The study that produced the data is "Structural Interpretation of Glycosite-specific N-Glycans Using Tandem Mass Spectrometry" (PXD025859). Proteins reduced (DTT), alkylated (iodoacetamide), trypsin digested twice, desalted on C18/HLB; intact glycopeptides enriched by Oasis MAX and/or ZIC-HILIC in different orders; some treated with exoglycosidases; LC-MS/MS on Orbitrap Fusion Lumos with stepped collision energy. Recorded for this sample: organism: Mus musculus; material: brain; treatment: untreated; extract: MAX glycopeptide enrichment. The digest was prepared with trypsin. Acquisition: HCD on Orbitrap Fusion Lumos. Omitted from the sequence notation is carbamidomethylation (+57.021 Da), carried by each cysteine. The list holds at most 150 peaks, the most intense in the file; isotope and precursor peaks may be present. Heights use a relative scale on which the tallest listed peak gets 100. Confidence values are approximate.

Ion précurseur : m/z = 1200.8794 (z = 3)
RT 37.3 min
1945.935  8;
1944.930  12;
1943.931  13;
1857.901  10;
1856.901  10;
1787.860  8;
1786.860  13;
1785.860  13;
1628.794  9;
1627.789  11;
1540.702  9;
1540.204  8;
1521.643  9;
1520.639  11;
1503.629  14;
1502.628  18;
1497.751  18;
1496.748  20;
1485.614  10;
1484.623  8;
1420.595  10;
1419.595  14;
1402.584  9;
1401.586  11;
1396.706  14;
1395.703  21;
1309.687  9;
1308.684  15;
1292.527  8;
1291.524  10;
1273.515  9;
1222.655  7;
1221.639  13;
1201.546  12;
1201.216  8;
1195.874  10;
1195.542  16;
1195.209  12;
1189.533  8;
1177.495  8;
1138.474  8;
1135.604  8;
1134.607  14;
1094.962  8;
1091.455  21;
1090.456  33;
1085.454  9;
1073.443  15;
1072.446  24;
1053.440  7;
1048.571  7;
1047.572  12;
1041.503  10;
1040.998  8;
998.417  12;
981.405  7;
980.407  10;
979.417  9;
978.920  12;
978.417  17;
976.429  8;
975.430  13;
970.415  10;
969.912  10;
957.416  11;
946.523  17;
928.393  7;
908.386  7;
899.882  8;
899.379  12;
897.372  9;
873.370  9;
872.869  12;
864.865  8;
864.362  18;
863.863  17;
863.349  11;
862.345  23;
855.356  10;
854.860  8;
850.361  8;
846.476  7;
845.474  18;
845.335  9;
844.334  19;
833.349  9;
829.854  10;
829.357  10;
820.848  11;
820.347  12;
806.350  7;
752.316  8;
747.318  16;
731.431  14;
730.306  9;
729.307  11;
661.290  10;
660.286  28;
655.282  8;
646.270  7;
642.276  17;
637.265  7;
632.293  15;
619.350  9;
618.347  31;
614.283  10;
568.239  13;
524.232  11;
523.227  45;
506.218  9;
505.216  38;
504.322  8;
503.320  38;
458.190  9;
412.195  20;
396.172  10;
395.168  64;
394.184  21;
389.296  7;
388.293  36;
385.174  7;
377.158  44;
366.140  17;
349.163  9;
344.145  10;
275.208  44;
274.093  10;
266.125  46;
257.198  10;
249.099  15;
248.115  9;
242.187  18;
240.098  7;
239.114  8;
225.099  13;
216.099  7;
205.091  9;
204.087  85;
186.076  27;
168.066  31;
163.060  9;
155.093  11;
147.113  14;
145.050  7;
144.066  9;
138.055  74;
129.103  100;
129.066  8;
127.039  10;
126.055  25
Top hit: EQHQHSDLDSNQTHSAGTMTSSSSTTNIDDLKK
Estimated confidence: secure
Elemental formula: C143H230N46O61S
Theoretical neutral mass: 3599.6030 Da
Cleavages seen: 28 of 32
Protein match: Cytoskeleton-associated protein 5 (Ckap5, A2AGT5)
Position in protein: 1990-2022
Species: Mus musculus
Observed mass: 3599.616 Da
Order not shown by the fragments: E1-H3, G17-T18
Assigned peaks: [(129.103, "y1-H2O"), (395.168, "b3"), (266.125, "internal QH"), (523.227, "b4"), (377.158, "b3-H2O"), (275.208, "y2"), (505.216, "b4-H2O"), (503.320, "y4"), (388.293, "y3"), (1090.456, "b9"), (618.347, "y5"), (660.286, "b5"), (1072.446, "b9-H2O"), (862.345, "b7"), (1395.703, "y13"), (394.184, "internal QHQ"), (1091.455, "b9 13C"), (1496.748, "y14"), (844.334, "b7-H2O"), (864.362, "b15-H2O²⁺ 13C"), (845.474, "y7"), (1497.751, "y14 13C"), (242.187, "internal LK"), (1502.628, "b13-H2O"), (642.276, "b5-H2O"), (863.863, "b15-H2O²⁺"), (978.417, "b18-H2O²⁺"), (946.523, "y8"), (1195.542, "precursor-NH3³⁺ 13C"), (747.318, "b6"), (1073.443, "b9-H2O 13C"), (632.293, "a5"), (147.113, "y1"), (1503.629, "b13-H2O 13C"), (1419.595, "b12"), (1396.706, "y13 13C"), (1134.607, "y10"), (731.431, "y6"), (225.099, "internal HS"), (975.430, "b8"), (1943.931, "y19"), (1785.860, "y17"), (1221.639, "y11"), (1786.860, "y17 13C"), (899.379, "b16-H2O²⁺"), (1195.209, "precursor-NH3³⁺"), (1047.572, "y9"), (978.920, "b18-H2O²⁺ 13C"), (1944.930, "y19 13C"), (820.347, "b14-H2O²⁺"), (872.869, "b15²⁺"), (729.307, "b6-H2O"), (957.416, "b8-H2O"), (524.232, "b4 13C"), (820.848, "b14-H2O²⁺ 13C"), (1401.586, "b12-H2O"), (863.349, "b7 13C"), (1627.789, "y15"), (1520.639, "b13"), (396.172, "b3 13C"), (1856.901, "y18"), (1041.503, "y20²⁺ 13C"), (1420.595, "b12 13C"), (344.145, "internal DLD"), (1857.901, "y18 13C"), (829.357, "b14²⁺"), (829.854, "b14²⁺ 13C"), (1195.874, "precursor-NH3³⁺ 13C2"), (1291.524, "b11"), (661.290, "b5 13C"), (257.198, "y2-H2O"), (1273.515, "b11-H2O"), (458.190, "internal NIDD"), (1402.584, "b12-H2O 13C"), (1628.794, "y15 13C"), (845.335, "b7-H2O 13C"), (506.218, "b4-H2O 13C"), (873.370, "b15²⁺ 13C"), (619.350, "y5 13C"), (979.417, "b18-H2O²⁺ 13C2"), (730.306, "b6-H2O 13C"), (1521.643, "b13 13C"), (1135.604, "y10 13C"), (1945.935, "y19 13C2"), (129.066, "internal AG"), (864.865, "b15-H2O²⁺ 13C2"), (1040.998, "y20²⁺"), (899.882, "b16-H2O²⁺ 13C"), (1787.860, "y17 13C2"), (1292.527, "b11 13C"), (504.322, "y4 13C"), (1177.495, "b10"), (1138.474, "b21-NH3²⁺"), (239.114, "internal TH"), (752.316, "b13-NH3²⁺"), (976.429, "b8 13C"), (928.393, "b17-NH3²⁺"), (637.265, "b11-H2O²⁺"), (846.476, "y7 13C"), (646.270, "b11²⁺"), (216.099, "internal TN"), (389.296, "y3 13C"), (908.386, "b16²⁺"), (240.098, "b2-H2O"), (1048.571, "y9 13C")]